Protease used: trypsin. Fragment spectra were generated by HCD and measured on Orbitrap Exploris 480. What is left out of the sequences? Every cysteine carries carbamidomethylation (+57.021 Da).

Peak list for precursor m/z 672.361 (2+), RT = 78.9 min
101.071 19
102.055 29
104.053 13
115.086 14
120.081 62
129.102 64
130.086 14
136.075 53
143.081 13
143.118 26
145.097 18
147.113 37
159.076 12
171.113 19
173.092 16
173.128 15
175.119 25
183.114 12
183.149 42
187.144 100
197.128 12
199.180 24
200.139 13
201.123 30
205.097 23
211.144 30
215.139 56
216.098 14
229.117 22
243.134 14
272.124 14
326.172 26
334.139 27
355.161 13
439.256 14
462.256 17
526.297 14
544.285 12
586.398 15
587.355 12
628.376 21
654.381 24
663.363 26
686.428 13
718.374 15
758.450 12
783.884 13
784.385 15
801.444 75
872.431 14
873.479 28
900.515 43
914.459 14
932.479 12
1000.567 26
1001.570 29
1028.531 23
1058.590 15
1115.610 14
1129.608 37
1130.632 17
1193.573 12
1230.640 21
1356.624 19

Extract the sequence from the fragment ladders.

The precursor's neutral mass is 1342.707 Da, given m/z 672.361 and charge 2+.

y ladder, starting at 19.018 for water plus a proton, read from the C-terminus:
y1 175.119: +156.101 = R
y ion 587.355: +412.236 = a gap that this step does not resolve
y ion 686.428: +99.073 = V
y ion 801.444: +115.016 = D
y ion 900.515: +99.071 = V
y ion 1001.570: +101.055 = T
y ion 1115.610: +114.040 = N
y ion 1230.640: +115.030 = D
Going from the last y ion to the whole peptide (MH+): 113.07 = L/I

That gives LDNTVDV<gap 412.236>R; these steps do not settle the rest. L is written for L/I.

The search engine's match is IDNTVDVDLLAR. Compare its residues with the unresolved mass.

DLLA accounts for the 412.236 gap (calc. 412.232).
Whole peptide: calculated 1342.709 Da, measured 1342.707.

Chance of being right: 0.99
Ions assigned: y_1 175.119 | a_2 201.123 | b_2 229.117 | y_5 587.355 | p-H2O(2+) 663.363 | y_6 686.428 | y_7 801.444 | y_8 900.515 | y_9 1001.570 | y_10 1115.610 | y_11 1230.640